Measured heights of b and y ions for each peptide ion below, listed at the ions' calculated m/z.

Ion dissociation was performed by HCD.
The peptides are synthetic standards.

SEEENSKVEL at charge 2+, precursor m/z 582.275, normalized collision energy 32
<pre>
132.10  340 <y1>
217.08  999 <b2>
261.14  60 <y2>
346.12  200 <b3>
360.21  30 <y3>
402.67  10 <b7^2+>
475.17  60 <b4>
488.31  150 <y4>
575.34  160 <y5>
589.21  40 <b5>
676.24  100 <b6>
689.38  210 <y6>
804.34  70 <b7>
818.43  170 <y7>
903.41  210 <b8>
947.47  250 <y8>
1032.45  120 <b9>
</pre>

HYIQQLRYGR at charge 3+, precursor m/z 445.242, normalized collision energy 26
<pre>
175.12  10 <y1>
301.13  130 <b2>
395.20  30 <y3>
414.21  20 <b3>
460.76  70 <y7^2+>
517.30  619 <y8^2+>
542.27  20 <b4>
598.83  999 <y9^2+>
670.33  10 <b5>
</pre>

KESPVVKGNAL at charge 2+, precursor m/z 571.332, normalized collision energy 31
<pre>
132.10  71 <y1>
203.14  106 <y2>
258.14  259 <b2>
317.18  59 <y3>
345.18  388 <b3>
374.20  35 <y4>
399.25  117 <y8^2+>
442.76  47 <y9^2+>
470.27  212 <b9^2+>
502.30  717 <y5>
505.79  176 <b10^2+>
541.30  200 <b5>
601.37  376 <y6>
640.37  446 <b6>
700.44  106 <y7>
768.46  188 <b7>
797.49  846 <y8>
825.48  47 <b8>
884.52  999 <y9>
939.53  59 <b9>
1010.56  24 <b10>
1013.56  400 <y10>
</pre>

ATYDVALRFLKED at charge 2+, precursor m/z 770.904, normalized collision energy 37
<pre>
134.04  118 <y1>
173.09  685 <b2>
263.09  59 <y2>
336.16  20 <b3>
391.18  392 <y3>
445.74  39 <b8^2+>
451.18  411 <b4>
504.27  59 <y4>
545.82  59 <y9^2+>
550.25  78 <b5>
621.29  59 <b6>
651.33  39 <y5>
684.86  20 <y11^2+>
704.39  118 <b12^2+>
807.44  255 <y6>
890.47  196 <b8>
920.52  353 <y7>
991.56  999 <y8>
1037.54  137 <b9>
1090.63  666 <y9>
1150.63  157 <b10>
1205.65  685 <y10>
1278.72  118 <b11>
1368.72  313 <y11>
</pre>

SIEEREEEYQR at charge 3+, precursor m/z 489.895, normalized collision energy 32
<pre>
175.12  100 <y1>
201.12  80 <b2>
303.18  20 <y2>
466.24  50 <y3>
505.24  60 <y7^2+>
569.76  210 <y8^2+>
595.28  40 <y4>
634.28  999 <y9^2+>
690.82  60 <y10^2+>
724.33  30 <y5>
853.37  30 <y6>
</pre>

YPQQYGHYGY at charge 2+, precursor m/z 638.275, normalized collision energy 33
<pre>
182.08  589 <y1>
239.10  320 <y2>
261.12  170 <b2>
389.18  120 <b3>
402.17  200 <y3>
437.70  400 <b7^2+>
517.24  140 <b4>
539.22  320 <y4>
547.74  170 <b9^2+>
556.74  999 <y9^2+>
596.25  390 <y5>
737.33  190 <b6>
759.31  350 <y6>
874.38  420 <b7>
1015.43  180 <y8>
1112.48  150 <y9>
</pre>

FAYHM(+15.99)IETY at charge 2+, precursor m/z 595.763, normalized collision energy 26
<pre>
182.08  909 <y1>
219.11  160 <b2>
283.13  999 <y2>
333.64  20 <b5^2+>
382.18  10 <b3>
390.18  60 <b6^2+>
412.17  30 <y3>
454.70  260 <b7^2+>
505.23  320 <b8^2+>
519.24  90 <b4>
666.27  190 <b5>
779.35  350 <b6>
809.35  20 <y6>
908.40  779 <b7>
972.41  70 <y7>
1009.44  310 <b8>
1043.45  30 <y8>
</pre>

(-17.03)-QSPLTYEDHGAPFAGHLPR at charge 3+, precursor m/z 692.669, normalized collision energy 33
<pre>
175.12  70 <y1>
199.07  30 <b2>
261.66  60 <y4^2+>
272.17  260 <y2>
290.17  50 <y5^2+>
296.12  569 <b3>
325.69  50 <y6^2+>
385.26  140 <y3>
399.22  50 <y7^2+>
409.21  120 <b4>
447.75  280 <y8^2+>
483.27  30 <y9^2+>
510.26  140 <b5>
511.78  50 <y10^2+>
522.31  100 <y4>
579.34  270 <y5>
580.31  370 <y11^2+>
637.82  120 <y12^2+>
650.37  260 <y6>
702.34  160 <y13^2+>
783.88  260 <y14^2+>
797.44  130 <y7>
834.40  420 <y15^2+>
890.94  140 <y16^2+>
894.49  999 <y8>
939.47  40 <y17^2+>
965.53  170 <y9>
1022.55  360 <y10>
1111.47  40 <b10>
1159.61  50 <y11>
1182.51  70 <b11>
1274.64  40 <y12>
</pre>

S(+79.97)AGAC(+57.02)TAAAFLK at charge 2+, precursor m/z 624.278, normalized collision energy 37
<pre>
147.11  899 <y1>
239.04  450 <b2>
260.20  659 <y2>
296.06  340 <b3>
367.10  60 <b4>
407.27  619 <y3>
441.23  110 <y8^2+>
478.30  549 <y4>
549.34  519 <y5>
620.38  729 <y6>
721.42  999 <y7>
881.45  819 <y8>
952.49  619 <y9>
1009.51  230 <y10>
1080.55  60 <y11>
</pre>

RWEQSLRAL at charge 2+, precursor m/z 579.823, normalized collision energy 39
<pre>
132.10  450 <y1>
203.14  390 <y2>
300.65  40 <b4^2+>
343.19  170 <b2>
344.16  80 <b5^2+>
359.24  140 <y3>
472.23  609 <b3>
472.32  120 <y4>
478.76  839 <b7^2+>
514.28  90 <b8^2+>
559.36  240 <y5>
600.29  529 <b4>
687.32  949 <b5>
687.41  420 <y6>
800.40  879 <b6>
816.46  809 <y7>
1002.54  999 <y8>
</pre>

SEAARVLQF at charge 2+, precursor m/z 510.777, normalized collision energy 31
<pre>
166.09  330 <y1>
217.08  569 <b2>
258.13  20 <b5^2+>
288.12  80 <b3>
294.14  70 <y2>
307.67  30 <b6^2+>
364.21  10 <b7^2+>
407.23  10 <y3>
428.24  20 <b8^2+>
515.26  190 <b5>
614.33  230 <b6>
662.40  80 <y5>
727.41  509 <b7>
733.44  250 <y6>
804.47  999 <y7>
855.47  350 <b8>
933.52  20 <y8>
</pre>

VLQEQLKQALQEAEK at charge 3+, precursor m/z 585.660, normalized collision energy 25
<pre>
147.11  20 <y1>
213.16  280 <b2>
276.16  10 <y2>
341.22  50 <b3>
347.19  20 <y3>
359.19  10 <y6^2+>
458.74  10 <y8^2+>
470.26  20 <b4>
476.24  30 <y4>
484.28  30 <b8^2+>
519.80  40 <b9^2+>
522.79  50 <y9^2+>
579.33  40 <y10^2+>
598.32  20 <b5>
604.29  80 <y5>
643.36  50 <y11^2+>
707.88  250 <y12^2+>
711.40  30 <b6>
717.38  70 <y6>
771.91  999 <y13^2+>
788.41  50 <y7>
828.45  270 <y14^2+>
916.47  30 <y8>
</pre>